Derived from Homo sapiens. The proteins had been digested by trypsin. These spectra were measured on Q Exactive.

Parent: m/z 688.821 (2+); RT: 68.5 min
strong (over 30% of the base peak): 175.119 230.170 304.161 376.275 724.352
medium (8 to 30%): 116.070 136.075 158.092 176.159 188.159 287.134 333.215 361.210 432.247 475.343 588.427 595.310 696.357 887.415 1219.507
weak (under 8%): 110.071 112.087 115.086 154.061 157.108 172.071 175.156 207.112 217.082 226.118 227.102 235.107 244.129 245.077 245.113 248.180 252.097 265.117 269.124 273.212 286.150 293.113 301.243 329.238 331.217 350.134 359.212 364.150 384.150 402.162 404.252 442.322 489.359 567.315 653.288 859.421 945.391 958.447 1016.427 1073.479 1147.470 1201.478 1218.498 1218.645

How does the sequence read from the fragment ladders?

The 2+ precursor ion, m/z 688.821, has neutral mass 1375.627 Da.

Start at 19.018 (water plus a proton) and follow the y series from the C-terminus:
y1 175.119: +156.101 = R
y2 304.161: +129.042 = E
y ion 653.288: +349.127 = a gap that fits W + Y (order open)
y ion 945.391: +292.103 = a gap that fits E + Y (order open)
y ion 1016.427: +71.036 = A
Last y ion to whole peptide (MH+): 360.21 = M with the terminal +229.16

The b-ion series, read from the N-terminus, with a start of 1.007 (one proton):
b1 361.210: +360.203 = M with the terminal +229.16
b2 432.247: +71.037 = A
b3 595.310: +163.063 = Y
b4 724.352: +129.042 = E
b5 887.415: +163.063 = Y
b6 958.447: +71.032 = A
b7 1073.479: +115.032 = D
Remaining mass between the last b ion and MH+ - H2O: 285.15 = a gap that fits E + R, or V + W (order open)

Match = [TMT6plex]-MAYEYADER, mass (calc.) = 1375.628 Da.

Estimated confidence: 0.99
Peak identities: [(175.119, "y1"), (304.161, "y2"), (653.288, "y5"), (945.391, "y7"), (1016.427, "y8"), (361.210, "b1"), (432.247, "b2"), (595.310, "b3"), (724.352, "b4"), (887.415, "b5"), (958.447, "b6"), (1073.479, "b7"), (157.108, "y1-H2O"), (158.092, "y1-NH3"), (286.150, "y2-H2O"), (287.134, "y2-NH3"), (402.162, "y3-NH3"), (333.215, "a1"), (404.252, "a2"), (567.315, "a3"), (696.357, "a4"), (859.421, "a5"), (207.112, "AY-CO internal"), (217.082, "DE-CO internal"), (235.107, "AY internal"), (245.077, "DE internal"), (265.117, "YE-CO internal"), (293.113, "YE internal"), (350.134, "YAD internal"), (364.150, "AYE internal"), (112.087, "immonium R-NH3"), (136.075, "immonium Y"), (230.170, "cleaved tag")]